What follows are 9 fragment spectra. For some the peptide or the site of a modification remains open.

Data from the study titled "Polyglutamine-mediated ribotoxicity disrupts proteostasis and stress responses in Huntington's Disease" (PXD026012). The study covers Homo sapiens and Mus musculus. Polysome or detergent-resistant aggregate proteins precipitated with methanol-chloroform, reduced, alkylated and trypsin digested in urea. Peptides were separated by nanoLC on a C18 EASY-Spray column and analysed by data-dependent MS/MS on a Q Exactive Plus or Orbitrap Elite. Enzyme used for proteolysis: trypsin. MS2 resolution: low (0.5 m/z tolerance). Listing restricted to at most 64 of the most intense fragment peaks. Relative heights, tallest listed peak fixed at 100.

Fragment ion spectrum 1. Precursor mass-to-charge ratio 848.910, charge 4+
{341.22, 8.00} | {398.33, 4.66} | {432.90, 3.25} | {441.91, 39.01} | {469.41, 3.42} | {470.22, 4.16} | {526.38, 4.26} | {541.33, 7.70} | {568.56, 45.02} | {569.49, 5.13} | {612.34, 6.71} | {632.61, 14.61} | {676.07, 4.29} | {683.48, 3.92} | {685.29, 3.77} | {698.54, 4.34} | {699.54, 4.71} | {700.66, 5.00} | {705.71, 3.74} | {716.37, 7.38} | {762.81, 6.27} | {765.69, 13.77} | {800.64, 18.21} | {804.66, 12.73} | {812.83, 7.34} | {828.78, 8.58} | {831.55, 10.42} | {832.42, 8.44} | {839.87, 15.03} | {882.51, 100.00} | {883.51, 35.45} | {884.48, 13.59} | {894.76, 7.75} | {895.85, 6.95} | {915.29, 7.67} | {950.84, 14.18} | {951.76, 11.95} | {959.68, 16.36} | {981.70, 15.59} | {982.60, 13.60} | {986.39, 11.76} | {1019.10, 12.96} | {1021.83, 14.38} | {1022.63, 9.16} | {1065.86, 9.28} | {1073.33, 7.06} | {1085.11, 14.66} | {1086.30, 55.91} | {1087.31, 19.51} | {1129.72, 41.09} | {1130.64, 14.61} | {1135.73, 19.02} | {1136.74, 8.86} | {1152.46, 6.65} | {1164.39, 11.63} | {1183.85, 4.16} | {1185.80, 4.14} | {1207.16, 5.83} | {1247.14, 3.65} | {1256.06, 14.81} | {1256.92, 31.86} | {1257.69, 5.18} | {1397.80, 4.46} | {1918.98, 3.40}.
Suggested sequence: unidentified
Precursor neutral mass: 3391.611 Da

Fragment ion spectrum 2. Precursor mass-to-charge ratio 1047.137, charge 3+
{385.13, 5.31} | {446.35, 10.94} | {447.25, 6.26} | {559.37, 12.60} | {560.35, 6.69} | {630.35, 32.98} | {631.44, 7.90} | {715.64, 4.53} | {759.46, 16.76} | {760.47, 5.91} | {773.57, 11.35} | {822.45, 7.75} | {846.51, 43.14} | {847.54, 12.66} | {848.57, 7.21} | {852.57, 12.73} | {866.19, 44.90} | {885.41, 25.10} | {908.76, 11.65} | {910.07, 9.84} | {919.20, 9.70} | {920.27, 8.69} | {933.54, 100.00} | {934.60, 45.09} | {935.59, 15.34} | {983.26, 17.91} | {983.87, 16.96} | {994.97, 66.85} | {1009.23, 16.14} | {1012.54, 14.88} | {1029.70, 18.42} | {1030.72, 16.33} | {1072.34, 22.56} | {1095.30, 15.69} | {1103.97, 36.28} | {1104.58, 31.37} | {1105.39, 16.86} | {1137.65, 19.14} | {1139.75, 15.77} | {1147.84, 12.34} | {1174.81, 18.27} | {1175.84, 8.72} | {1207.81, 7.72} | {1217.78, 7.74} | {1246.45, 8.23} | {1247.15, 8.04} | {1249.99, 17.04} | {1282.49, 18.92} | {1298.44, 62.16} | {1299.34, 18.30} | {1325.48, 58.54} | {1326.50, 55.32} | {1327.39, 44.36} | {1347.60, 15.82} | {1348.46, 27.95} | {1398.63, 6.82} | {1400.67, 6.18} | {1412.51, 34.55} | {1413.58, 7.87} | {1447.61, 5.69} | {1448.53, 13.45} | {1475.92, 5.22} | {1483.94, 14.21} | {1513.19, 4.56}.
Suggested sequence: VDEFPLC[+57.0215]GH[+57.0215]MVSDEYEQLSSEALEAAR
Certainty: very low
Not ruled out: VDEFPLC[+57.0215]GHM[+57.0215]VSDEYEQLSSEALEAAR, very low; VDEFPLC[+57.0215]GHMVSDE[+57.0215]YEQLSSEALEAAR, very low; VDEFPLC[+57.0215]GHMVSD[+57.0215]EYEQLSSEALEAAR, very low
Precursor neutral mass: 3138.389 Da
Marked peaks under the best match:
y4	446.35
y5	559.37
y6	630.35
y6 isotope	631.44
b12++	715.64
y7	759.46
y7 isotope	760.47
y8	846.51
y8 isotope	847.54
b15-H2O++	910.07
b15++	919.20
y9	933.54
y9 isotope	934.60
b16++	983.87
b18-H2O++	1095.30
b18++	1103.97
b19++	1147.84
y11	1174.81
y11 isotope	1175.84
y23++	1325.48
b23++	1347.60
y24++	1398.63
b24++	1412.51
b25++	1447.61

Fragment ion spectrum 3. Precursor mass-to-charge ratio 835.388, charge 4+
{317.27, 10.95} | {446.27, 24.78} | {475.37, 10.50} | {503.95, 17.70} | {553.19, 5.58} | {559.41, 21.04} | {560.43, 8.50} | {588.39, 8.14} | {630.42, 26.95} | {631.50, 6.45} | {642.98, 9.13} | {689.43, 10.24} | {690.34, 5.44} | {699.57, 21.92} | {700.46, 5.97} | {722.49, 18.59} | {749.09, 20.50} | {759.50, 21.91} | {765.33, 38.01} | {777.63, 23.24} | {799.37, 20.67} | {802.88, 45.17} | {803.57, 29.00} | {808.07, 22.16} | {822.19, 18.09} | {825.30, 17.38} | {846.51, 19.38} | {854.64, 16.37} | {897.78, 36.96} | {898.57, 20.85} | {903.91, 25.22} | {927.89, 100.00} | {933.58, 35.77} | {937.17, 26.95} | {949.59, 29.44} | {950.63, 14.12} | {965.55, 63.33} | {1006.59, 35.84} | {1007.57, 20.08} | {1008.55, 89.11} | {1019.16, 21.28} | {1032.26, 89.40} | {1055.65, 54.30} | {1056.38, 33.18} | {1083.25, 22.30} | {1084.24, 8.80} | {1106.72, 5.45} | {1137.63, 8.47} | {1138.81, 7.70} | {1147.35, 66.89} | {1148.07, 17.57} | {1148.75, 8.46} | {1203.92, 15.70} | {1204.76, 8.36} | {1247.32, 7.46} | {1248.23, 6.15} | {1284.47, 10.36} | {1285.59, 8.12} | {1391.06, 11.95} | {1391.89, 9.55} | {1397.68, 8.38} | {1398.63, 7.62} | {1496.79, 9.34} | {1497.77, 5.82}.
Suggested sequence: no confident match
Precursor neutral mass: 3337.523 Da

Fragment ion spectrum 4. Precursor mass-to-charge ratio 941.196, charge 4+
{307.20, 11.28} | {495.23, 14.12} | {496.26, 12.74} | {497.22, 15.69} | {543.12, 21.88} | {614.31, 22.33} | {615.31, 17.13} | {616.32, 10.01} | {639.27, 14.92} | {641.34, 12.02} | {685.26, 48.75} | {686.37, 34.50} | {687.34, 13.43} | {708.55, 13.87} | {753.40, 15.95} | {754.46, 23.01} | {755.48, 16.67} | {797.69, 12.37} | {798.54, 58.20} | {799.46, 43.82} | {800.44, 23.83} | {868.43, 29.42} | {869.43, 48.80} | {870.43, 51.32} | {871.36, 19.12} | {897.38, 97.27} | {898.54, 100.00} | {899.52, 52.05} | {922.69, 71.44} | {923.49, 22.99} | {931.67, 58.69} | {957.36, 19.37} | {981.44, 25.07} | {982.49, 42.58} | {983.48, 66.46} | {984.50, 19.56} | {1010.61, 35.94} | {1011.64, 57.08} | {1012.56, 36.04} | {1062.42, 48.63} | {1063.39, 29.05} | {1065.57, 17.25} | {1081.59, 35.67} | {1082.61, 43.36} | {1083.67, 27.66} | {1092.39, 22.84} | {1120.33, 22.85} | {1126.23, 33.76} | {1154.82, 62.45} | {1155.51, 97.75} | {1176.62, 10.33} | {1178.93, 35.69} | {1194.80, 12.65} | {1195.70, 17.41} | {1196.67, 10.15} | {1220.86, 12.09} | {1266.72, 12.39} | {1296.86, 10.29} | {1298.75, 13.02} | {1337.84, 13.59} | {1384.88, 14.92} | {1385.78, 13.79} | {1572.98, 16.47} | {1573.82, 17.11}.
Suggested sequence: NNASTDYDLSDKSINPLGGFVHYGEVTN[+0.9840]DFVMLK
Certainty: very low
Not ruled out: NNASTDYDLSDKSIN[+0.9840]PLGGFVHYGEVTNDFVMLK, very low
Precursor neutral mass: 3760.755 Da
Marked peaks under the best match:
b16++	868.43
y17++	957.36
y19++	1062.42
b10	1081.59
y29+++	1092.39
y30+++	1126.23
y32+++	1178.93
y25++	1384.88

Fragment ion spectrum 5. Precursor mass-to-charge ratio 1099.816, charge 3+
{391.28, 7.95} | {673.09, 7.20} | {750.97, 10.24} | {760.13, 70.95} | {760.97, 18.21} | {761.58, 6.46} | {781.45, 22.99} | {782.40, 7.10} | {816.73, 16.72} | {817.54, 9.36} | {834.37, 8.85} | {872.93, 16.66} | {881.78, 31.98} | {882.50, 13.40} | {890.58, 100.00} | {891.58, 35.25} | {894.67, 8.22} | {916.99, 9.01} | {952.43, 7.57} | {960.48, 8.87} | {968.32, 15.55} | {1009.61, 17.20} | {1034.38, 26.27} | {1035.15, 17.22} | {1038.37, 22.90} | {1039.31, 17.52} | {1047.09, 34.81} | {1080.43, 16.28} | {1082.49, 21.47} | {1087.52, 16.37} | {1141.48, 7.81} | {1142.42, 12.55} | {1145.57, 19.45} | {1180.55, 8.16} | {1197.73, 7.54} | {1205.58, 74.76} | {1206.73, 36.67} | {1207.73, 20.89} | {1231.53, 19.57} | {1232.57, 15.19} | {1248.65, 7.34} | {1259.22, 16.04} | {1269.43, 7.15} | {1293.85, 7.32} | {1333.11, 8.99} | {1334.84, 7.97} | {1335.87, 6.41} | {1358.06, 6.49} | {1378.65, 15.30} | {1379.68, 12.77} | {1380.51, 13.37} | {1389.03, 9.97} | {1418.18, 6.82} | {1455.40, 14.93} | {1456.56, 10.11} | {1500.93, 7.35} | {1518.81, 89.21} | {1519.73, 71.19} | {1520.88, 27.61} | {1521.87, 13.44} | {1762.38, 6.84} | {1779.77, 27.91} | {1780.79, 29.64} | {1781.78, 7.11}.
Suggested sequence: N[+0.9840]GEENKDDDNVFSSNLPSEPVDISTAMSER
Certainty: medium
Not ruled out: NGEEN[+0.9840]KDDDNVFSSNLPSEPVDISTAMSER, very low; NGEENKDDDN[+0.9840]VFSSNLPSEPVDISTAMSER, very low
Protein: Protein SON (SON, P18583)
Precursor neutral mass: 3296.426 Da
Marked peaks under the best match:
y3	391.28
y14++	760.13
y7	781.45
y7 isotope	782.40
y15++	816.73
b16++	890.58
y8	894.67
y17++	916.99
y18++	960.48
y9	1009.61
y19++	1034.38
b19++	1047.09
y11	1205.58
y11 isotope	1206.73
b11	1231.53
b11 isotope	1232.57
b23++	1259.22
b24-H2O++	1293.85
y12	1334.84
y12 isotope	1335.87
b12	1378.65
b12 isotope	1379.68
b26++	1389.03
y14	1518.81
y14 isotope	1519.73
b16	1779.77
b16 isotope	1780.79

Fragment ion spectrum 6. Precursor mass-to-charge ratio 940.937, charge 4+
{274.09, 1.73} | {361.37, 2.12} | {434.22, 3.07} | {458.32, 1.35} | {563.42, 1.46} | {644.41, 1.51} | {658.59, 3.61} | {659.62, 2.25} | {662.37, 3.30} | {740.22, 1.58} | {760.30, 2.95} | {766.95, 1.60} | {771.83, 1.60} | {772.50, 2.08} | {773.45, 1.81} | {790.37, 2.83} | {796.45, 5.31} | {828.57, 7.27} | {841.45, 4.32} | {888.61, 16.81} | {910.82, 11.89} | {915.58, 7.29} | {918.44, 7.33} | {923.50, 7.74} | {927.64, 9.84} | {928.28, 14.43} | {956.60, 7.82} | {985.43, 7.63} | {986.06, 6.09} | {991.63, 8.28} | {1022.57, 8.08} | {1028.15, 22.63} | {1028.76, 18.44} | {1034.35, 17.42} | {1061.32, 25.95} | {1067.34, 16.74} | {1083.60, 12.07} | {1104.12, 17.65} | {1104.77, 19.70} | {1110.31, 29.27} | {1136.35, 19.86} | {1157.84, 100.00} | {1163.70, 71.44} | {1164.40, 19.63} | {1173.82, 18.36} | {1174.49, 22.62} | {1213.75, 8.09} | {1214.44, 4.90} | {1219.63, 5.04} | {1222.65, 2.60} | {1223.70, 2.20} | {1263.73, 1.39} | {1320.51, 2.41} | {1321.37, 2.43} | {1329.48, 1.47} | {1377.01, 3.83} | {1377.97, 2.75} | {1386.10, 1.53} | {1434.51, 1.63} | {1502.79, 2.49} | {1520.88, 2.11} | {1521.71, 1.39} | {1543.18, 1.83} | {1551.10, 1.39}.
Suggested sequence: none found
Precursor neutral mass: 3759.719 Da

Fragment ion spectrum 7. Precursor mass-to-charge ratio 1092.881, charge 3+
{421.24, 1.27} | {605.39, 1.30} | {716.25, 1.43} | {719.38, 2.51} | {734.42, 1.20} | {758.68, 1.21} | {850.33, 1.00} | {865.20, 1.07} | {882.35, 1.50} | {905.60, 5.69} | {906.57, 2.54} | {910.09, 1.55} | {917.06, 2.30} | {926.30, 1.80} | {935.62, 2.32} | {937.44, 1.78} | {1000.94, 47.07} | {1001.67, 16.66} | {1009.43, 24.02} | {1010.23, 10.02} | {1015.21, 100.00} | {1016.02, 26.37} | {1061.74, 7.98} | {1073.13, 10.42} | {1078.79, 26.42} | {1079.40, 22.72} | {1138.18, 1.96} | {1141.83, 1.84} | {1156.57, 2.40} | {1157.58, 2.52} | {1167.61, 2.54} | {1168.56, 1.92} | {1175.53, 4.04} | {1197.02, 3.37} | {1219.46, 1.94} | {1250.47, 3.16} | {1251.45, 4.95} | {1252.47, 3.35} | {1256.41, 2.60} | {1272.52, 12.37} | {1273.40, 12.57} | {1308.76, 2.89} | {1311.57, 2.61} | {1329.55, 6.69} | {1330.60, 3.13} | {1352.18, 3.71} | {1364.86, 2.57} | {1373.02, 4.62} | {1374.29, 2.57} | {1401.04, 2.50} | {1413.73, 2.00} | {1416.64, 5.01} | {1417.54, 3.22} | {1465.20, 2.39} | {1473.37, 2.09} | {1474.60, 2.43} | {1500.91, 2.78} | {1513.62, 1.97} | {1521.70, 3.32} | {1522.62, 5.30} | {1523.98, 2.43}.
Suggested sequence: FSPNSSNPIIVSC[+57.0215]GWDKLVK[+43.0058]VWNLANC[+57.0215]K
Certainty: medium
Not ruled out: FSPNSSNPIIVSC[+57.0215]GWDK[+43.0058]LVKVWNLANC[+57.0215]K, very low
Protein: Small ribosomal subunit protein RACK1 (RACK1, P63244)
Precursor neutral mass: 3275.621 Da
Marked peaks under the best match:
y6	719.38
y7	905.60
y7 isotope	906.57
b18++	1001.67
y26+++	1015.21
b11	1156.57
y9-H2O	1157.58
y9	1175.53
y21++	1272.52
y23++	1373.02
y25++	1473.37
y26++	1521.70

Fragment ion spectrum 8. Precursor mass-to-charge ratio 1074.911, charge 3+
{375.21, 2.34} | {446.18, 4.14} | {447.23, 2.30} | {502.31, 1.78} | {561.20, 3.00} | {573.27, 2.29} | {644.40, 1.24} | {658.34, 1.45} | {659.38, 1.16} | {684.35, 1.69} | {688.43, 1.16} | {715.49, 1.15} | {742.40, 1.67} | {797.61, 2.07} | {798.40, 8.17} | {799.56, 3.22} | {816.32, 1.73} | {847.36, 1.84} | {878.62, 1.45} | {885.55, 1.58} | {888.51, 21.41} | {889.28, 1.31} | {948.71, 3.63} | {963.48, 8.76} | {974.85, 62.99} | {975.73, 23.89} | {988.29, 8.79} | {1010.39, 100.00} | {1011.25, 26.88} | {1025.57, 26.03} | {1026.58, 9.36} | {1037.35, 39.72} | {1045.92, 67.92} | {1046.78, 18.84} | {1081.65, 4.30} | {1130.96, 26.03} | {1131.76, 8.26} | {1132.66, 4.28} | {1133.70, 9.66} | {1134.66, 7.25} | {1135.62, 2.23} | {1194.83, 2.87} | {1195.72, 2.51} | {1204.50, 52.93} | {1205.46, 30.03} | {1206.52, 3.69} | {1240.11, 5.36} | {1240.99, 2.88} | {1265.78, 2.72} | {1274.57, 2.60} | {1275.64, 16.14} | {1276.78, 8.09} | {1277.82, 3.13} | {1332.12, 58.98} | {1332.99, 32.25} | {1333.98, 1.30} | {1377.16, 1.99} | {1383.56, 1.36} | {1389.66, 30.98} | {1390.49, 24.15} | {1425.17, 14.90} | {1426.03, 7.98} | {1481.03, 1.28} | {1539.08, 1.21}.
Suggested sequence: [+43.0058]-AFLADPSAFVAAAPVAAATTAAPAAAAAPAKVEAK
Certainty: fairly high
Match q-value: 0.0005
Protein: Large ribosomal subunit protein uL10 (RPLP0, P05388)
Precursor neutral mass: 3221.711 Da
Residues the ladder does not order: A1-F2, A4-D5, S7-F9, V10-A11, P14-A21, P23-A24, P29-K35
Marked peaks:
b3	375.21
b5	561.20
b6	658.34
y7	742.40
b8-H2O or b17-H2O++	798.40
y30+++	888.51
b9	963.48
y22++	974.85
y33+++	988.29
y23++	1010.39
y11	1026.58
y24++	1045.92
y26++	1130.96
b11	1133.70
y13	1194.83
y13 isotope	1195.72
y27++ or b12	1204.50
y14	1265.78
b13	1275.64
b13 isotope	1276.78
y30++	1332.12
y31++ or b31++	1389.66
y32++	1425.17

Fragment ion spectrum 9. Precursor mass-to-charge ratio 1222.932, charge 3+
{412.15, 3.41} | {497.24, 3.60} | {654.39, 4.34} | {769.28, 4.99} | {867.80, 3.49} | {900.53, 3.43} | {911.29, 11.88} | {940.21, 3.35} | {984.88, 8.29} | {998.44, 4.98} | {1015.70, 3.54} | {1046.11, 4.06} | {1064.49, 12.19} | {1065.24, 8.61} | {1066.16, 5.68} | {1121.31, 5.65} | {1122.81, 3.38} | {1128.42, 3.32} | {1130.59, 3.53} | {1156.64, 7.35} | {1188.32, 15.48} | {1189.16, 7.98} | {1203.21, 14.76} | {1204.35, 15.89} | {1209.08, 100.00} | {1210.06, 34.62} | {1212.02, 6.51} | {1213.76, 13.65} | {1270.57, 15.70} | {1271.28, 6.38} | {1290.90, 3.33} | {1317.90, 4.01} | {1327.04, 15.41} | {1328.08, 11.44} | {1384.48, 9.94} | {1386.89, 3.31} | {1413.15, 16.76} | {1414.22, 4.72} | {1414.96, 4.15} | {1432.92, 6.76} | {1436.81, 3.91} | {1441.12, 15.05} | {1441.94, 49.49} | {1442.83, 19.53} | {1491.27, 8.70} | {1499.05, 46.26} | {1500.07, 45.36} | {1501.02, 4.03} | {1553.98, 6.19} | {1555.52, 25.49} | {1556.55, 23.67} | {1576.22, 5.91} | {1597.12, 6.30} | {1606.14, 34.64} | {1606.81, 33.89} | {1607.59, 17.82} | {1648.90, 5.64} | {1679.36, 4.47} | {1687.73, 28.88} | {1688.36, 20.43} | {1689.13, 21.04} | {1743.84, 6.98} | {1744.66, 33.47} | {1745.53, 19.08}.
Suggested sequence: [+43.0058]-HLYTLDGGDIINALC[+57.0215]FSPNRYWLC[+57.0215]AATGPSIK
Certainty: fairly high
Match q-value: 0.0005
Protein: Small ribosomal subunit protein RACK1 (RACK1, P63244)
Precursor neutral mass: 3665.774 Da
Residues the ladder does not order: L14-C15, S17-K32
Marked peaks:
b8	900.53
y16++	911.29
y17++	984.88
y19++	1121.31
b10	1128.42
y20++	1156.64
y21++	1213.76
y22++	1270.57
y23++	1327.04
y24++	1384.48
y25++	1413.15
y26++	1441.12
y27++	1499.05
y28++	1555.52
y29++	1606.14
y30++	1687.73
y31++	1743.84